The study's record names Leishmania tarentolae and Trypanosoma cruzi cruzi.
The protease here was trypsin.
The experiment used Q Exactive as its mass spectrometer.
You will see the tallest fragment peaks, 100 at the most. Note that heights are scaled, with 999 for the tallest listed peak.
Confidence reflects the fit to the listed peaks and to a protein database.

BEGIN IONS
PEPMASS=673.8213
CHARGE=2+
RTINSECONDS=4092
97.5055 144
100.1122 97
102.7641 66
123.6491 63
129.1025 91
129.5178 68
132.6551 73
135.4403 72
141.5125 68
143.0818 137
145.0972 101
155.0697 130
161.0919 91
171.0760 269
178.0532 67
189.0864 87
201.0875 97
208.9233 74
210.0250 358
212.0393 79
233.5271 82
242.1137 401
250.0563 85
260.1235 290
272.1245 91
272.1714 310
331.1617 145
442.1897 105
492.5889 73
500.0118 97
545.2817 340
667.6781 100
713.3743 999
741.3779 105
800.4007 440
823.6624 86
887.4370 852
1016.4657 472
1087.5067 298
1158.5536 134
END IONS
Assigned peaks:
y4	545.2817
y6	713.3743
y7	800.4007
y8	887.4370
y9	1016.4657
y10	1087.5067
y11	1158.5536
b2	189.0864
b3	260.1235
b4	331.1617
b2-H2O	171.0760
b3-H2O	242.1137
b5-H2O	442.1897
a2	161.0919
int AA	143.0818
int AE	201.0875
int AAE	272.1245
Leading candidate: TSAAESSPAPWSR
Estimated confidence: firm, 99%
PTMs: none; Molecular formula: C57H87N17O21; Precursor mass error: +1.3 ppm; Explained intensity: 68%; Bonds covered: 7 of 12; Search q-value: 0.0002; Residues whose order the peaks leave open: T1-S2, P8-A9, P10-R13